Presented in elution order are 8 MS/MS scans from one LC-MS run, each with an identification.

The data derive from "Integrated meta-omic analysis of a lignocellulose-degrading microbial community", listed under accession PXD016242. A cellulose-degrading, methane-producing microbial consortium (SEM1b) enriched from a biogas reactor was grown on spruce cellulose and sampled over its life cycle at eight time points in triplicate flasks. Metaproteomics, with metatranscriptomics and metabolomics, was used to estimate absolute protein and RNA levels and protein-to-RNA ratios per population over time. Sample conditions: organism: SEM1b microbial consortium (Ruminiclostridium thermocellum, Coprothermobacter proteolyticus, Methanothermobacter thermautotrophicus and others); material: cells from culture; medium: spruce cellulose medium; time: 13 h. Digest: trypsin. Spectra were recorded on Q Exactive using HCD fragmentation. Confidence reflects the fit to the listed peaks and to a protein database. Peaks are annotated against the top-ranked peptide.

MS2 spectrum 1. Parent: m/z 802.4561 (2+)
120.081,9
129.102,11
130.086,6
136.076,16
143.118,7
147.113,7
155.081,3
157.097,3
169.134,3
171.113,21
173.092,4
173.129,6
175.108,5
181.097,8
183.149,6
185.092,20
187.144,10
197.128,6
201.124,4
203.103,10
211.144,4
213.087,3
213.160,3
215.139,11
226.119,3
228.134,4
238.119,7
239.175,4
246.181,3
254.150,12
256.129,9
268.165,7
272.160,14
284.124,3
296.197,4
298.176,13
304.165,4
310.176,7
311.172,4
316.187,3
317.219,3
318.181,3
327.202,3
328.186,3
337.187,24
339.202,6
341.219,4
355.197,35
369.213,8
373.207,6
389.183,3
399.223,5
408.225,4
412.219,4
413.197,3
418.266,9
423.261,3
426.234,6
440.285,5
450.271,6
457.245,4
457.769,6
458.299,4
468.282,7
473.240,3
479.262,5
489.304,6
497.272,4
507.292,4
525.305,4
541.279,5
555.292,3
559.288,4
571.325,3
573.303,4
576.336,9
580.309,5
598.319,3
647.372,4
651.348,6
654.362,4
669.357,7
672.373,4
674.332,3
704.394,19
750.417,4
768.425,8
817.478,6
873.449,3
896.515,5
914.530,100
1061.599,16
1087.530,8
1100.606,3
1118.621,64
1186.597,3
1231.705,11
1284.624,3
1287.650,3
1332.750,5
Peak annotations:
147.11  y1
246.18  y2
317.22  y3
418.27  y4
489.30  y5
576.34  y6
647.37  y7
704.39  y8
817.48  y9
914.53  y10
457.77  y10^2+
1061.60  y11
1118.62  y12
1231.71  y13
1332.75  y14
171.11  b2
272.16  b3
373.21  b4
129.10  y1-18
130.09  y1-17
896.52  y10-18
1100.61  y12-18
254.15  b3-18
355.20  b4-18
468.28  b5-18
525.31  b6-18
672.37  b7-18
143.12  a2
155.08  AT-18 internal
173.09  AT internal
183.15  PL-28 internal
187.14  TI-28 internal
197.13  TI-18 internal
211.14  PL internal
215.14  TI internal
268.17  PLG internal
318.18  IGF internal
339.20  PLGA internal
426.23  PLGAS internal
497.27  PLGASA internal
120.08  imm F
Proposed peptides:
1. VATTIGFPLGASATAVK: 99%
Share of listed intensity explained: 60%
Source protein: Deoxyribose-phosphate aldolase (deoC, B5Y7V3)
Protein positions: 57-73
Protein's organism: Coprothermobacter proteolyticus
Further peaks fit a co-eluting peptide: TTLTVGDEVTLYYK/2 at m/z 801.92, with b2 203.10, y2 310.18, b3 316.19, y3 473.24, y9 1087.53, y10 1186.60, y11 1287.65

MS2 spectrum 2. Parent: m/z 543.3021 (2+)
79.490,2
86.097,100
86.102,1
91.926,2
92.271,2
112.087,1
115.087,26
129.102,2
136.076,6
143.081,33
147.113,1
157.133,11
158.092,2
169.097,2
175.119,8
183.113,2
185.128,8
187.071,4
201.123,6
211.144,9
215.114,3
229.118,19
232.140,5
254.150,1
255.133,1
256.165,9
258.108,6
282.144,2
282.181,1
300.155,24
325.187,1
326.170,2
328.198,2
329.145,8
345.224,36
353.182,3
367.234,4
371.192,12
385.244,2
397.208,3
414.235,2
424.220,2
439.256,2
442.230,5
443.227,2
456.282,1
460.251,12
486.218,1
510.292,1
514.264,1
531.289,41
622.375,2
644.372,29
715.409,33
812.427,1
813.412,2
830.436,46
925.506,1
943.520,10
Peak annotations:
175.12  y1
232.14  y2
345.22  y3
460.25  y4
531.29  y5
644.37  y6
715.41  y7
830.44  y8
943.52  y9
143.08  b2
256.17  b3
371.19  b4
442.23  b5
158.09  y1-17
215.11  y2-17
328.20  y3-17
443.23  y4-17
514.26  y5-17
812.43  y8-18
813.41  y8-17
925.51  y9-18
353.18  b4-18
424.22  b5-18
115.09  a2
414.24  a5
157.13  AL-28 internal
185.13  AL internal
187.07  DA internal
201.12  LD-28 internal
229.12  LD internal
300.16  ALD internal
86.10  imm L/I
112.09  imm R-17
Proposed peptides:
1. AALDALADLGR: 99%
Share of listed intensity explained: 88%
Source protein: Bifunctional protein PyrR (pyrR, F4LVN6)
Protein positions: 114-124
Protein's organism: Tepidanaerobacter acetatoxydans

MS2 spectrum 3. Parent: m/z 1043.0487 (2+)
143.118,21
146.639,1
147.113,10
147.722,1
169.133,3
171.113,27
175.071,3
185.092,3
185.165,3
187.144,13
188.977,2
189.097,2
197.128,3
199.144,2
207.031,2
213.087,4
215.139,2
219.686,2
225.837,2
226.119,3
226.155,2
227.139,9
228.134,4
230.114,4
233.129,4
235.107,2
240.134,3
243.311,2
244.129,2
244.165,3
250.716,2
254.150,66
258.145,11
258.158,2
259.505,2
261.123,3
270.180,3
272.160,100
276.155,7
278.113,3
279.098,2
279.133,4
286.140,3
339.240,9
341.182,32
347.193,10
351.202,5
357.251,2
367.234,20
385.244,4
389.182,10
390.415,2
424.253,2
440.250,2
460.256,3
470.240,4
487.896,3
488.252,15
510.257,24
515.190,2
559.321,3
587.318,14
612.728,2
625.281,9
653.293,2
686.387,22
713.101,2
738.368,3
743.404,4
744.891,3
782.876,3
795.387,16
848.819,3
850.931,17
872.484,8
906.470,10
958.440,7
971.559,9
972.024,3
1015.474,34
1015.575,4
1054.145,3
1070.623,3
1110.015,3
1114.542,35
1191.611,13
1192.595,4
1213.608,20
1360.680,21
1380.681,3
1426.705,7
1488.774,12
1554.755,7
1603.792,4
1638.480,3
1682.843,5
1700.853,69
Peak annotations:
147.11  y1
276.16  y2
347.19  y3
510.26  y4
625.28  y5
738.37  y6
795.39  y7
1015.47  y9
1114.54  y10
1213.61  y11
1360.68  y12
1488.77  y13
744.89  y13^2+
1603.79  y14
1700.85  y15
850.93  y15^2+
171.11  b2
272.16  b3
385.24  b4
872.48  b8
971.56  b9
1070.62  b10
258.15  y2-18
1682.84  y15-18
254.15  b3-18
367.23  b4-18
143.12  a2
244.17  a3
357.25  a4
185.09  PD-28 internal
187.14  IT-28 internal
197.13  IT-18 internal
199.14  VV internal
213.09  PD internal
215.14  IT internal
235.11  YA internal
244.13  DK internal
278.11  GYG internal
279.10  DY internal
286.14  GLD internal
341.18  PDK internal
488.25  PDKF internal
587.32  PDKFV internal
686.39  PDKFVV internal
Proposed peptides:
1. GITIPDKFVVGYGLDYAEK: 99%
Share of listed intensity explained: 78%
Source protein: Hypoxanthine phosphoribosyltransferase (Cthe_2254, A3DHM7)
Protein positions: 144-162
Protein's organism: Acetivibrio thermocellus

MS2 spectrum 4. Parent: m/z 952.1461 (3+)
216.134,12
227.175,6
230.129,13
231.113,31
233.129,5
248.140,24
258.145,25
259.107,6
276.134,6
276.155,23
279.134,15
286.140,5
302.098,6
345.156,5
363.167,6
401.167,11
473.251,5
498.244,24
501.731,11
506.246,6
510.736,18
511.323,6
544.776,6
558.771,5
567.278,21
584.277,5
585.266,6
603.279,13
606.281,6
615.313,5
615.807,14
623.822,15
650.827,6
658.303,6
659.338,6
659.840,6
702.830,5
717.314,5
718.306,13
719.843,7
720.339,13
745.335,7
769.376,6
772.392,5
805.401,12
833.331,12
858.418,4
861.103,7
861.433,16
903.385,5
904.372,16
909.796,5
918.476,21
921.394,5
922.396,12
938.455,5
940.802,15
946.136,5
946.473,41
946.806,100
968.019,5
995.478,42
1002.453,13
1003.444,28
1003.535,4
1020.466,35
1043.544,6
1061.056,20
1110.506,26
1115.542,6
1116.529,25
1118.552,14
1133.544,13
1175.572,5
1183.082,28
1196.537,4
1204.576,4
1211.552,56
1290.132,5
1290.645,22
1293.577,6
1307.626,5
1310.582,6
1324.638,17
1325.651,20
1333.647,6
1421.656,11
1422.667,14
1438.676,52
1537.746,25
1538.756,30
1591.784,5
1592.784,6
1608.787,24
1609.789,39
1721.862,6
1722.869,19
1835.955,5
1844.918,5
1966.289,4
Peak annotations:
276.16  y2
506.25  y4
938.46  y7
995.48  y8
498.24  y8^2+
1110.51  y9
1211.55  y10
606.28  y10^2+
1324.64  y11
1438.68  y12
719.84  y12^2+
1537.75  y13
769.38  y13^2+
1608.79  y14
1721.86  y15
861.43  y15^2+
276.13  b2
363.17  b3
921.39  b8
1020.47  b9
510.74  b9^2+
1133.54  b10
567.28  b10^2+
623.82  b11^2+
659.34  b12^2+
1290.13  b23^2+
258.15  y2-18
1307.63  y11-17
1421.66  y12-17
259.11  b2-17
345.16  b3-18
473.25  b4-18
603.28  b5-17
717.31  b6-18
718.31  b6-17
833.33  b7-17
903.39  b8-18
904.37  b8-17
1002.45  b9-18
1003.44  b9-17
501.73  b9-18^2+
1115.54  b10-18
1116.53  b10-17
558.77  b10-17^2+
615.31  b11-17^2+
650.83  b12-17^2+
248.14  a2
946.14  parent-18^3+
946.47  parent-17^3+
216.13  SK internal
227.18  IL internal
286.14  DAV internal
302.10  DDA internal
401.17  DDAV internal
659.84  b12^2+ isotope
946.81  parent-17^3+ isotope
1325.65  y11 isotope
1422.67  y12-17 isotope
1538.76  y13 isotope
1609.79  y14 isotope
Proposed peptides:
1. QFSKEDDAVILAVNLTDGFRETEEK: 99%
Share of listed intensity explained: 72%
Source protein: Alkyl hydroperoxide reductase/ Thiol specific antioxidant/ Mal allergen (Cthe_1947, A3DGT6)
Protein positions: 110-134
Protein's organism: Acetivibrio thermocellus

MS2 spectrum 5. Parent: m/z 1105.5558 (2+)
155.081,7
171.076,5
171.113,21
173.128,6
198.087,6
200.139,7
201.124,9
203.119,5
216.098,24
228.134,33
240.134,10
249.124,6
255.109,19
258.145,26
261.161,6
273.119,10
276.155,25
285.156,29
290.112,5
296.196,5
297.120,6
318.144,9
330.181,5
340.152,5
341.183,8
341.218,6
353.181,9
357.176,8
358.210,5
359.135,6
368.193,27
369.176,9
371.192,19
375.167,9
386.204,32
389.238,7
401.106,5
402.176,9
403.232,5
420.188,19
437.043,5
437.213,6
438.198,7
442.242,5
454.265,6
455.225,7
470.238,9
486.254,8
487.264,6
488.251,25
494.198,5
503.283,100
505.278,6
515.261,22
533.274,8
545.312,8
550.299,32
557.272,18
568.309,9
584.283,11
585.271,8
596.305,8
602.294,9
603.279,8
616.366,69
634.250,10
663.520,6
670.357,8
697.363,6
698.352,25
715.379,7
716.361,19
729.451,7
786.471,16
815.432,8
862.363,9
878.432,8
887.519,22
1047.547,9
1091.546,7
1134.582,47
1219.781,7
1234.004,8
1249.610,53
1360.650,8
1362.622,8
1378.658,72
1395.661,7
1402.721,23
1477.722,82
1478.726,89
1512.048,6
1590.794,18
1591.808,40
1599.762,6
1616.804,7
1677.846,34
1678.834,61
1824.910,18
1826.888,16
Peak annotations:
276.16  y2
389.24  y3
503.28  y4
616.37  y5
729.45  y6
786.47  y7
887.52  y8
1047.55  y9
1134.58  y10
1249.61  y11
1378.66  y12
1477.72  y13
1590.79  y14
1677.85  y15
1824.91  y16
171.11  b2
285.16  b3
386.20  b4
533.27  b5
258.15  y2-18
486.25  y4-17
1360.65  y12-18
368.19  b4-18
369.18  b4-17
515.26  b5-18
602.29  b6-18
603.28  b6-17
715.38  b7-18
716.36  b7-17
815.43  b8-17
358.21  a4
505.28  a5
173.13  SI-28 internal
198.09  NT-18 internal
200.14  IN-28 internal
201.12  SI internal
216.10  NT internal
228.13  IN internal
249.12  TF internal
255.11  GNT-18 internal
273.12  GNT internal
341.22  IIN internal
357.18  NLE internal
420.19  GNTF internal
1478.73  y13 isotope
Proposed peptides:
1. LGNTFSIVEDSC[+57.0215]TGIINLEK: 99%
Share of listed intensity explained: 65%
Source protein: dCTP deaminase, dUMP-forming (dcd, A3DFH7)
Protein positions: 36-55
Protein's organism: Acetivibrio thermocellus

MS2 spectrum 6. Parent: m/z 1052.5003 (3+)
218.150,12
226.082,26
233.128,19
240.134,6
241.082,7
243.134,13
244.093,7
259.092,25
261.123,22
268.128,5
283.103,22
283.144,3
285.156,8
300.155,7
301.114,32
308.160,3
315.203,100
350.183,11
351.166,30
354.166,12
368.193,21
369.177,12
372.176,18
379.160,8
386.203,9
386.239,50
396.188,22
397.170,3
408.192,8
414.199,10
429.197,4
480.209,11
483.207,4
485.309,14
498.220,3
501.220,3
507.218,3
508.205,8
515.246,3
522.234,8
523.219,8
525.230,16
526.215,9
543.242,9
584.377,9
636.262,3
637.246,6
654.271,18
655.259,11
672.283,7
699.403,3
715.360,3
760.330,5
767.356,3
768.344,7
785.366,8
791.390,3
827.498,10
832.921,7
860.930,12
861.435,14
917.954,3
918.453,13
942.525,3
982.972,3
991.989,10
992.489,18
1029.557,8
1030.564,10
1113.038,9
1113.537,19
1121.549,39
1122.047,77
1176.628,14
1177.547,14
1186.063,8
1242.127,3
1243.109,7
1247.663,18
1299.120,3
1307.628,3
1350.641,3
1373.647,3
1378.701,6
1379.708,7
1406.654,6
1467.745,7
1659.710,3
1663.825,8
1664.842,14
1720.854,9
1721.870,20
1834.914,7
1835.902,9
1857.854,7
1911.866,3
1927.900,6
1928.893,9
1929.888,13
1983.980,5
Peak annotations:
218.15  y2
315.20  y3
386.24  y4
485.31  y5
584.38  y6
699.40  y7
827.50  y8
942.53  y9
1029.56  y10
1176.63  y11
1247.66  y12
1378.70  y13
1663.83  y16
1720.85  y17
860.93  y17^2+
1834.91  y18
917.95  y18^2+
1121.55  y21^2+
1186.06  y22^2+
244.09  b2
301.11  b3
414.20  b4
543.24  b5
672.28  b6
785.37  b7
982.97  y19-17^2+
1113.04  y21-17^2+
1177.55  y22-17^2+
226.08  b2-18
283.10  b3-18
396.19  b4-18
397.17  b4-17
525.23  b5-18
526.22  b5-17
654.27  b6-18
655.26  b6-17
767.36  b7-18
768.34  b7-17
386.20  a4
515.25  a5
233.13  PY-28 internal
240.13  APA internal
241.08  EE-18 internal
243.13  LE internal
259.09  EE internal
261.12  PY internal
285.16  NGL internal
300.16  GLE internal
354.17  LEE-18 internal
372.18  LEE internal
408.19  PYF internal
429.20  GLEE internal
501.22  EELE internal
522.23  PYFN internal
861.44  y17^2+ isotope
1030.56  y10 isotope
1113.54  y21-17^2+ isotope
1122.05  y21^2+ isotope
1379.71  y13 isotope
1664.84  y16 isotope
1835.90  y18 isotope
Proposed peptides:
1. ENGLEELEPYFNGPTSMAFSDKDVVAPAK: 99%
Share of listed intensity explained: 75%
Source protein: Large ribosomal subunit protein uL10 (rplJ, A3DIZ2)
Protein positions: 68-96
Protein's organism: Acetivibrio thermocellus

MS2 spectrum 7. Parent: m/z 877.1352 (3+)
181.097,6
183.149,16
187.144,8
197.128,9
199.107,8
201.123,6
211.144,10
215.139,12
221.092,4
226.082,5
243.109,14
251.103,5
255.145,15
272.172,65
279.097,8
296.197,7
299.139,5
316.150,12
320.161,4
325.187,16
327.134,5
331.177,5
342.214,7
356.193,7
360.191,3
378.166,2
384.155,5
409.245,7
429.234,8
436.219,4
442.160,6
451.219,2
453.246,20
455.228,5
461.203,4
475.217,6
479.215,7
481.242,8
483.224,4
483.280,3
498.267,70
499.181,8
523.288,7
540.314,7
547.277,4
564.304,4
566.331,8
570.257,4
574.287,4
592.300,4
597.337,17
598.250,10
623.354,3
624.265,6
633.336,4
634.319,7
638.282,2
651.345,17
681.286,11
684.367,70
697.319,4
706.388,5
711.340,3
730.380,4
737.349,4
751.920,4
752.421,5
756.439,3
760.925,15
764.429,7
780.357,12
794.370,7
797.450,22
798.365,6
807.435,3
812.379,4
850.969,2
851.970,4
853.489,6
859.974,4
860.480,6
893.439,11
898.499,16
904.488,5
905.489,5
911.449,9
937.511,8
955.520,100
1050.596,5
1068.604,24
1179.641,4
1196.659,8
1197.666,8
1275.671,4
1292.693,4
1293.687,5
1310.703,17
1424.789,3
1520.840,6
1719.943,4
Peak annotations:
272.17  y2
498.27  y4
597.34  y5
684.37  y6
797.45  y7
898.50  y8
955.52  y9
1068.60  y10
1196.66  y11
1310.70  y12
1520.84  y14
760.93  y14^2+
859.97  y16^2+
215.14  b2
429.23  b4
592.30  b5
812.38  b7
911.45  b8
255.15  y2-17
481.24  y4-17
937.51  y9-18
1050.60  y10-18
1179.64  y11-17
1292.69  y12-18
1293.69  y12-17
751.92  y14-18^2+
850.97  y16-18^2+
197.13  b2-18
296.20  b3-18
574.29  b5-18
737.35  b6-18
794.37  b7-18
893.44  b8-18
187.14  a2
564.30  a5
181.10  PT-18 internal
183.15  PI-28 internal
199.11  PT internal
201.12  TV internal
211.14  PI internal
221.09  YG internal
243.11  NQ internal
251.10  DY-28 internal
279.10  DY internal
299.14  YY-28 internal
316.15  TVD internal
320.16  YGV internal
325.19  PIN internal
327.13  YY internal
356.19  INQ internal
378.17  VDY internal
384.16  YYG internal
409.25  PTPI internal
442.16  DYY internal
453.25  PINQ internal
479.22  TVDY internal
483.22  YYGV internal
499.18  DYYG internal
523.29  PTPIN internal
566.33  PINQL internal
623.35  PINQLG internal
651.35  PTPINQ internal
752.42  y14-18^2+ isotope
860.48  y16^2+ isotope
1197.67  y11 isotope
Proposed peptides:
1. ITVDYYGVPTPINQLGTISVPEPR: 99%
Share of listed intensity explained: 82%
Source protein: Ribosome-recycling factor (frr, A3DE56)
Protein positions: 38-61
Protein's organism: Acetivibrio thermocellus

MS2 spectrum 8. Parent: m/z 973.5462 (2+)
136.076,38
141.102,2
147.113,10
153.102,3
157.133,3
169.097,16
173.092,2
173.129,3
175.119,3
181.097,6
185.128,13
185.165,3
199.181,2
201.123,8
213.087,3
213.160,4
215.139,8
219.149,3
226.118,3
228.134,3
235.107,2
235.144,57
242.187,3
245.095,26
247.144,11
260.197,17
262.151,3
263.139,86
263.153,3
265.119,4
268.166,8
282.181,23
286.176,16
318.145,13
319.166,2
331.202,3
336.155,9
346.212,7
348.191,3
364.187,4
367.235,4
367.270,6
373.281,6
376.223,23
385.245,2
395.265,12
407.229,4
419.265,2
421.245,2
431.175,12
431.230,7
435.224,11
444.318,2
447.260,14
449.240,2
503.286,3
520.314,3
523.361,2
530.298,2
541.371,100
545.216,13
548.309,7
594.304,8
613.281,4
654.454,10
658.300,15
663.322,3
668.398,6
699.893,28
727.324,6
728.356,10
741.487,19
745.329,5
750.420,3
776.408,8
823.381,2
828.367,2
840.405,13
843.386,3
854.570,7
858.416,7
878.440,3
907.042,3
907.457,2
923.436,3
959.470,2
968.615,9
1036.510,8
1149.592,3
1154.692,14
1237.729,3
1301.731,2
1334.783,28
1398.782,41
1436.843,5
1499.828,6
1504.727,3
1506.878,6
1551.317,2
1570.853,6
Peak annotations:
147.11  y1
260.20  y2
373.28  y3
444.32  y4
541.37  y5
654.45  y6
741.49  y7
854.57  y8
968.62  y9
1154.69  y10
1301.73  y11
1398.78  y12
699.89  y12^2+
1499.83  y13
750.42  y13^2+
1570.85  y14
263.14  b2
376.22  b3
447.26  b4
548.31  b5
242.19  y2-18
1237.73  y11-64
1334.78  y12-64
530.30  b5-18
235.14  a2
419.27  a4
520.31  a5
141.10  PA-28 internal
157.13  IA-28 internal
169.10  PA internal
173.09  AT internal
173.13  LS-28 internal
185.13  IA internal
185.17  VI-28 internal
201.12  LS internal
213.16  VI internal
228.13  NL internal
245.10  PM[+15.9949] internal
268.17  IAT-18 internal
282.18  IPA internal
286.18  IAT internal
385.25  VIAT internal
395.27  IPAI internal
431.18  PM[+15.9949]W internal
545.22  PM[+15.9949]WN internal
658.30  PM[+15.9949]WNL internal
745.33  PM[+15.9949]WNLS internal
136.08  imm Y
Proposed peptides:
1. YVIATPM[+15.9949]WNLSIPAILK: 99%
Share of listed intensity explained: 75%
Source protein: FMN-dependent NADH:quinone oxidoreductase (azoR, B5Y659)
Protein positions: 86-102
Protein's organism: Coprothermobacter proteolyticus